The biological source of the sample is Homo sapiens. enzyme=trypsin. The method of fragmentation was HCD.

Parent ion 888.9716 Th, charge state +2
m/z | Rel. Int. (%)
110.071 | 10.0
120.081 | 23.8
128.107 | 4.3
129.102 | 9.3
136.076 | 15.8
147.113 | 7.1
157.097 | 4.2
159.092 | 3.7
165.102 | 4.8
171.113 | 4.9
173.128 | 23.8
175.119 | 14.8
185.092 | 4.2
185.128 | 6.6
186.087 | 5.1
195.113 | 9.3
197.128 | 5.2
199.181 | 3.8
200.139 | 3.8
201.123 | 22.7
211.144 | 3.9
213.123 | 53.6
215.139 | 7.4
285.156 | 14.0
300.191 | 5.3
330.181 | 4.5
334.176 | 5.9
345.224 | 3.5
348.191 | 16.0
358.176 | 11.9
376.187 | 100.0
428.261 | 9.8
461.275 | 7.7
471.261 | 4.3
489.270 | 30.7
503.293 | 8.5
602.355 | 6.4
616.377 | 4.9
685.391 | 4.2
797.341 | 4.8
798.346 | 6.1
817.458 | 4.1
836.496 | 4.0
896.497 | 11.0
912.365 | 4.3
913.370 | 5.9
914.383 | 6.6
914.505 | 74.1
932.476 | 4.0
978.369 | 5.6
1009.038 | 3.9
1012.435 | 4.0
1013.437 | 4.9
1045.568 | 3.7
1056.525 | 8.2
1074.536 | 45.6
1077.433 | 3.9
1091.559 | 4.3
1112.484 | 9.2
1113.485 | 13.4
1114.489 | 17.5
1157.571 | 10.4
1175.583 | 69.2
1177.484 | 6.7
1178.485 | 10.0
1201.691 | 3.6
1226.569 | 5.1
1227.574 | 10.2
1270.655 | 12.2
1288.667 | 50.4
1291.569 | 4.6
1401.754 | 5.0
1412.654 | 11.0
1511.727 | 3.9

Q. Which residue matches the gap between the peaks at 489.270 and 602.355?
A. gap=113.085; residue=leucine or isoleucine (L/I); residue mass=113.084

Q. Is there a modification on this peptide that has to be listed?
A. Yes, as follows: acetylation on the N-terminus and carbamidomethylation on C7.

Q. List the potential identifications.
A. (ac)-LGYILTC(cam)PSNLGTGLR
ID confidence: confident, 99%

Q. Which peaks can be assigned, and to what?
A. y1 175.119 | y3 345.224 | y5 503.293 | y6 616.377 | y8 817.458 | y9 914.505 | y10 1074.536 | y11 1175.583 | y12 1288.667 | y13 1401.754 | b2 213.123 | b3 376.187 | b4 489.270 | b5 602.355 | y4-18 428.261 | y9-18 896.497 | y10-18 1056.525 | y11-18 1157.571 | y12-18 1270.655 | b2-18 195.113 | b3-18 358.176 | b4-18 471.261 | b6-18 685.391 | a1 128.107 | a2 185.128 | a3 348.191 | a4 461.275 | internal PS-28 157.097 | internal LG 171.113 | internal PS 185.092 | internal LT-18 197.128 | internal LT 215.139 | internal NLG 285.156 | internal GYI 334.176 | imm Y 136.076